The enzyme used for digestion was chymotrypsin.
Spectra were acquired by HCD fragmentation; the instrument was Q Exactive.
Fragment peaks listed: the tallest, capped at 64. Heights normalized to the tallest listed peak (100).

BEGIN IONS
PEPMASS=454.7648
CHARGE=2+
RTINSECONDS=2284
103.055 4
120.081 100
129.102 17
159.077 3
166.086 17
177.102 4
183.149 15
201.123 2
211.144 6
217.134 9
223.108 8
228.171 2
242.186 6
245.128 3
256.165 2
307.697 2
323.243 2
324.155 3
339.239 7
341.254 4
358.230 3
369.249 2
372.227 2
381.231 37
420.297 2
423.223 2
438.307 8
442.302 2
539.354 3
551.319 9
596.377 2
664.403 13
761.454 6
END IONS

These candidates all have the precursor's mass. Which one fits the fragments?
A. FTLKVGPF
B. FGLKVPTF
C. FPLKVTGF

Select C (FPLKVTGF).

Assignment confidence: 99%
What each peak is: y1 166.086, y2 223.108, y3 324.155, y4 423.223, y5 551.319, y6 664.403, y7 761.454, y7²⁺ 381.231, b2 245.128, b7²⁺ 372.227, a2 217.134, int TG 159.077, int PL-CO 183.149, int VT 201.123, int PL 211.144, int KV 228.171, int LK 242.186, int PLK 339.239, int LKV 341.254, int PLKV 438.307, int LKVT 442.302, int PLKVT 539.354, int PLKVTG 596.377, imm. F 120.081